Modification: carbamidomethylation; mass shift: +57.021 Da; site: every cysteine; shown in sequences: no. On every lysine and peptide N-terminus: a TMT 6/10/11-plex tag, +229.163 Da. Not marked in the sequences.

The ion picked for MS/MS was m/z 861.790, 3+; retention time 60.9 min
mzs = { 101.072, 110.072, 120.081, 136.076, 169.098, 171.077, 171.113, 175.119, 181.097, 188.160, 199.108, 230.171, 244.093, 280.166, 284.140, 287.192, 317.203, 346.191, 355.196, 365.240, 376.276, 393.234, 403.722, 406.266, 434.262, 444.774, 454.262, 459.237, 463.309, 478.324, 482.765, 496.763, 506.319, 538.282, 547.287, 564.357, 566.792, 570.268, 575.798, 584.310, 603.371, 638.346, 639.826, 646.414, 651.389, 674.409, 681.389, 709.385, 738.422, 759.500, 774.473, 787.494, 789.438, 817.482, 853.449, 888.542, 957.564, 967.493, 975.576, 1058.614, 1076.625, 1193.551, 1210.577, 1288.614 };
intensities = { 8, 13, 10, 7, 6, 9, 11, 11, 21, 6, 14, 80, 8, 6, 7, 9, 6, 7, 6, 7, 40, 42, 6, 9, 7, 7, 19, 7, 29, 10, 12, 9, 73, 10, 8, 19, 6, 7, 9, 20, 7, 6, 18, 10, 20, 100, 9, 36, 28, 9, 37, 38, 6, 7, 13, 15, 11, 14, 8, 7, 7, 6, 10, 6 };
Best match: YLPAITSTPTVNENDSSTSK, almost certain, 99%
Mods: only the fixed ones | Formula: C106[13C]8H185N25[15N]2O40 | Cleavages seen: 16 of 19 | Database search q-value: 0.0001 | Protein match: Pericentriolar material 1 protein (Pcm1, Q9R0L6) | Precursor neutral mass: 2582.348 Da
Interpreted peaks:
ion	m/z
imm. Y	136.076
internal-PA	169.098
internal-TP-CO	171.113
internal-TP-H2O	181.097
internal-TP	199.108
whole tag	230.171
internal-NE	244.093
a_1	365.240
y_1	376.276
b_1	393.234
y_2	463.309
a_2	478.324
b_2	506.319
y_3	564.357
b_3	603.371
a_4	646.414
y_4	651.389
b_4	674.409
y_5	738.422
a_5	759.500
b_5	787.494
y_6	853.449
b_6	888.542
b_7-H2O	957.564
y_7	967.493
b_7	975.576
b_8-H2O	1058.614
b_8	1076.625
y_9-NH3	1193.551
y_9	1210.577

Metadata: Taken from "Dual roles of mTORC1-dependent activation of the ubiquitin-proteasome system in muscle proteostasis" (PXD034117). Taxon: Mus musculus. Conditions of this sample: material: skeletal muscle. Digestion protease: trypsin. MS/MS acquired on Q Exactive HF.